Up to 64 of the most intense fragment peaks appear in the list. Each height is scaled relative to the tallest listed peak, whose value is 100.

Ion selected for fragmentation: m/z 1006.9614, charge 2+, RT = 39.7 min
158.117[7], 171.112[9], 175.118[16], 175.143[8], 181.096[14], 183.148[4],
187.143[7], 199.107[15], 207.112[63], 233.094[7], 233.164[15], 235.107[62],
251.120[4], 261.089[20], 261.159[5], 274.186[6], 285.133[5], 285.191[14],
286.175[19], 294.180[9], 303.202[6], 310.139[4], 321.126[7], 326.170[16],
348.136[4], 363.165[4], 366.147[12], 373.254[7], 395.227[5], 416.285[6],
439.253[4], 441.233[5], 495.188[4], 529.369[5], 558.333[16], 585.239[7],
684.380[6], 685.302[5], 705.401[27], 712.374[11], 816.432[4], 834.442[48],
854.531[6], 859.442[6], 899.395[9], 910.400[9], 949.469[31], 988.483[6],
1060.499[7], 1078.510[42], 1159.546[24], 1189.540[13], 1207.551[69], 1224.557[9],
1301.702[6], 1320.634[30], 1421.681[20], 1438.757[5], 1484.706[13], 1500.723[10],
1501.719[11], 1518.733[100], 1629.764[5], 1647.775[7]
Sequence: SFMEPTIEEDEFGQVVR (99%)
Calculated monoisotopic mass: 2011.9197 Da; Precursor mass error: -5.7 ppm; Share of listed intensity explained: 72%; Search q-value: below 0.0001; Stretches of unproven order: S1-F2, G13-Q14
Peak assignments: y1 = 175.118, y2 = 274.186, y3 = 373.254, y5 = 558.333, y6 = 705.401, y7 = 834.442, y8 = 949.469, y9 = 1078.510, y10 = 1207.551, y11 = 1320.634, y12 = 1421.681, y13 = 1518.733, y14 = 1647.775, b2 = 235.107, b3 = 366.147, b4 = 495.188, y7-H2O = 816.432, y9-H2O = 1060.499, y10-H2O = 1189.540, y13-H2O = 1500.723, y13-NH3 = 1501.719, y14-H2O = 1629.764, b3-H2O = 348.136, a2 = 207.112, internal-PT-CO = 171.112, internal-PT-H2O = 181.096, internal-PT = 199.107, internal-ME-CO = 233.094, internal-ME = 261.089, internal-EPTI = 441.233, internal-PTIEED = 685.302

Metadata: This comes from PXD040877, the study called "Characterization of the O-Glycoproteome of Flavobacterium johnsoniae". Origin (species): Flavobacterium johnsoniae UW101. Experimental condition: strain: UW101; material: soluble fraction; extract: SDS-PAGE gel bands, trypsin digest. Proteins were proteolysed with trypsin. Data were collected on Orbitrap Fusion Lumos.